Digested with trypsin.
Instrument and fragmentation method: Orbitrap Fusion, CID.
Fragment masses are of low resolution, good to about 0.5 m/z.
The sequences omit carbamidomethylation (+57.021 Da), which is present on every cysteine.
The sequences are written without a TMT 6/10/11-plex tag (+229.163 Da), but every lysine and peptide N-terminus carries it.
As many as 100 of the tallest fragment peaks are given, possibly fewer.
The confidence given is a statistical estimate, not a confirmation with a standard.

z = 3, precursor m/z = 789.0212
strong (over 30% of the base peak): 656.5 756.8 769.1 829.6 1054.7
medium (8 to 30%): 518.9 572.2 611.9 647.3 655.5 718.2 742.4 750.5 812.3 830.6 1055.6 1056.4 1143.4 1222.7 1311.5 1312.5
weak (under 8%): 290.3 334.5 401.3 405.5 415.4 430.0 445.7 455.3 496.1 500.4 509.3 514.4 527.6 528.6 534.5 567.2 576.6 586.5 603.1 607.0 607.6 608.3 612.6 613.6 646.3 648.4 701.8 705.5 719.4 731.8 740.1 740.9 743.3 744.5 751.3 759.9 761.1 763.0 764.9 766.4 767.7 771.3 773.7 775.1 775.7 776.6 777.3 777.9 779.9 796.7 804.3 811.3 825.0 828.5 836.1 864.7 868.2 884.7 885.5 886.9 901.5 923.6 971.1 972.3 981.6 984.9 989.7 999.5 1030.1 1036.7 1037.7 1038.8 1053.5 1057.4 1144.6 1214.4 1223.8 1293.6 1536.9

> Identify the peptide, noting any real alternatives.
LAAGAESPQPASGNS(ph)PSEDDR 0.98

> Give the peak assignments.
290.3	y2
500.4	y8²⁺
514.4	a4
572.2	y10²⁺
611.9	b11²⁺
647.3	y12-H2O²⁺
655.5	b12²⁺
656.5	y12²⁺
718.2	y6
719.4	y6 isotope
742.4	b6
743.3	b6 isotope
756.8	p-H3PO4³⁺
769.1	y14²⁺
812.3	y15²⁺
829.6	b7
830.6	b7 isotope
989.7	b19-H3PO4²⁺
1036.7	b9-H2O
1037.7	b9-H2O isotope
1054.7	b9
1055.6	b9 isotope
1056.4	y9
1057.4	y9 isotope
1143.4	y10
1144.6	y10 isotope
1214.4	y11
1222.7	b11
1223.8	b11 isotope
1311.5	y12
1312.5	y12 isotope